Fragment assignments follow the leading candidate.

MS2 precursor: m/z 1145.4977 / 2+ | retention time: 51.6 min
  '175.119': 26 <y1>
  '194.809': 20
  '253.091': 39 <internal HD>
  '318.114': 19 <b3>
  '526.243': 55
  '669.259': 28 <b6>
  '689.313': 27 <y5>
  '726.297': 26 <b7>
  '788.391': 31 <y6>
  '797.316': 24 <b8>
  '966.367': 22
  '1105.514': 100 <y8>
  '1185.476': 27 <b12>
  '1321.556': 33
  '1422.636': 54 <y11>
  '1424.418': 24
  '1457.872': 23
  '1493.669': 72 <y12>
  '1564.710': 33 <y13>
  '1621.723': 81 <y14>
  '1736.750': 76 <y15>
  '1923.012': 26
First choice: MGEVHDGAATTDWMVQEQER, probability 99%
Modified residues: none | Elemental formula: C94H144N28O35S2 | Monoisotopic mass: 2288.9790 Da | Bonds covered: 10 of 19 | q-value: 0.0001 | Observed mass: 2288.981 Da | Order not fixed by the main ion series: M1-E3, V4-H5, T10-D12, W13-M14, Q16-E19

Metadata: The digesting enzyme was trypsin. Tandem mass spectra were obtained on Q Exactive by means of HCD fragmentation.